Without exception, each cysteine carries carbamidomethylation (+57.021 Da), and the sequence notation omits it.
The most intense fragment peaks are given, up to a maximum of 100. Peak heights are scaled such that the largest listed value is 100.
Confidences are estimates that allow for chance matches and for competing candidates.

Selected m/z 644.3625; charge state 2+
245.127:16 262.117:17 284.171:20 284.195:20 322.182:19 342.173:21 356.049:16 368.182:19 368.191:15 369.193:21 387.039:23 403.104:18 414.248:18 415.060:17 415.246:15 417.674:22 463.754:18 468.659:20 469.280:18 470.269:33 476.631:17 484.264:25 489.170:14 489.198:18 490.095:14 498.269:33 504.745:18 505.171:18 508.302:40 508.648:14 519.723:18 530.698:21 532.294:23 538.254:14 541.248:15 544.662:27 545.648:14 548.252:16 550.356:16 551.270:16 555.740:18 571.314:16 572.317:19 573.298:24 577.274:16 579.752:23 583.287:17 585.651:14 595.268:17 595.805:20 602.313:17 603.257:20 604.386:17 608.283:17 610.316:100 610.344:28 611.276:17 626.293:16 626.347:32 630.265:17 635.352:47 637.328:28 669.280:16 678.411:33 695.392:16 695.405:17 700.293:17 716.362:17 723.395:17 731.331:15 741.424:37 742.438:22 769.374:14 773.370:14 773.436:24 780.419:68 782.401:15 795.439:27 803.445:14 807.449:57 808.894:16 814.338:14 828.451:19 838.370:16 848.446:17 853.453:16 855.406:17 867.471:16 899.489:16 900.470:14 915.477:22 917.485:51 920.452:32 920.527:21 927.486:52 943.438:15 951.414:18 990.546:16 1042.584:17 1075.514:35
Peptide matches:
- QGS[-18.0106]LIELGFLTK 80%
Neutral mass: 1286.710 Da
Annotated peaks: [(508.302, "y4"), (678.411, "y6"), (807.449, "y7"), (920.527, "y8"), (368.191, "b4"), (610.316, "b6"), (723.395, "b7"), (780.419, "b8"), (927.486, "b9"), (695.405, "a7"), (899.489, "a9"), (635.352, "p-18(2+)")]

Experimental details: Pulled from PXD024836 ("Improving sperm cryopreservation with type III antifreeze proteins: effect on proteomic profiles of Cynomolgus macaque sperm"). Recorded for this sample: organism: Macaca fascicularis; material: sperm. The protease here was trypsin. The instrument was timsTOF Pro.